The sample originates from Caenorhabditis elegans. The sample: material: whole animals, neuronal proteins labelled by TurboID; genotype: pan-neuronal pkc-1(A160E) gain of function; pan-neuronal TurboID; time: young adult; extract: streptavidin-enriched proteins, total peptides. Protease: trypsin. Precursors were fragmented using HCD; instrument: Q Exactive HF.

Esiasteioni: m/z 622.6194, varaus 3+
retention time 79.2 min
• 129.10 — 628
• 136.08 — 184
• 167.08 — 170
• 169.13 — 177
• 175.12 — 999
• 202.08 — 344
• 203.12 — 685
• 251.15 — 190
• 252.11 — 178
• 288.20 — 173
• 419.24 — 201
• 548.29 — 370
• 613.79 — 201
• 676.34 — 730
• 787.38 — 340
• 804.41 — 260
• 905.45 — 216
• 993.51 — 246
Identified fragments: y1 at 175.12, y5 at 676.34, a2 at 203.12, y4 at 548.29, y6-NH3 at 787.38, y6 at 804.41, y7 at 905.45, y3 at 419.24, y2 at 288.20
Best candidate: MVQHC[Carbamidomethyl]GFTTQQEMIR
Probability correct: 99%
Monoisotopic mass: 1864.8382 Da; Precursor error: -1.0 ppm; Share of listed intensity explained: 63%; Bonds covered: 7 of 14; Protein: Dynamin-1-like protein drp-1 (drp-1, Q8WQC9); Residues whose order the peaks leave open: M1-T8